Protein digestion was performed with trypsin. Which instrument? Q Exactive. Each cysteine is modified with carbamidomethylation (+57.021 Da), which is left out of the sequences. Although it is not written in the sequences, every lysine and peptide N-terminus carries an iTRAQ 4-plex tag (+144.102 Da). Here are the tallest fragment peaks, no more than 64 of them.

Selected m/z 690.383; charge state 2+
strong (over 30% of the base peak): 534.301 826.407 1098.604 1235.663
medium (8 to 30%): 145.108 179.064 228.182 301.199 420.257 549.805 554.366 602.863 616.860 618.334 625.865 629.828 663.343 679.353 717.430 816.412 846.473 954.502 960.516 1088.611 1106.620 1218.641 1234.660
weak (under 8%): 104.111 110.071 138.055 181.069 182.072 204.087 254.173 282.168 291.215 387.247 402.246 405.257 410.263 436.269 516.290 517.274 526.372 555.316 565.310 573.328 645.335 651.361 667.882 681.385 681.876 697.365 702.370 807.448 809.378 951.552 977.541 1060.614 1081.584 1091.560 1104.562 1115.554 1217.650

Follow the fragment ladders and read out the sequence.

The precursor sits at m/z 690.383 with charge 2+, so the neutral mass is 1378.751 Da.

y ladder as read from the C-terminus, with water plus a proton (19.018) as the base:
y2 420.257: +401.239 = a gap that could be E + K(+144.10)
y3 534.301: +114.044 = N
y4 663.343: +129.042 = E
y5 826.407: +163.064 = Y
y6 1098.604: +272.197 = K(+144.10)
Whole peptide (MH+) minus the last y ion: 281.15 = H with the terminal +144.10

b ladder (N-terminus first), start = proton (1.007):
b1 282.168: +281.161 = H with the terminal +144.10
b2 554.366: +272.198 = K(+144.10)
b3 717.430: +163.064 = Y
b4 846.473: +129.043 = E
b5 960.516: +114.043 = N
From the final b ion to the whole peptide (MH+ minus water): 401.23 = a gap that could be E + K(+144.10)

What the steps support is HKYEN<401.239>; they leave the rest open.

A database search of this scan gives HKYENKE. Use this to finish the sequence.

401.239 = K[iTRAQ4plex]E (calculated 401.240)
Total: 1378.757 Da calculated, 1378.751 Da from the precursor.

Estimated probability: 0.99
Annotation:
110.071 imm H
145.108 cleaved tag
254.173 a1
282.168 b1
402.246 y2-H2O
420.257 y2
516.290 y3-H2O
517.274 y3-NH3
526.372 a2
534.301 y3
549.805 y6 2+
554.366 b2
565.310 int. KYE
616.860 b6 2+
645.335 y4-H2O
663.343 y4
679.353 int. KYEN
681.385 precursor-H2O 2+
681.876 precursor-NH3 2+
717.430 b3
809.378 y5-NH3
826.407 y5
846.473 b4
960.516 b5
1081.584 y6-NH3
1098.604 y6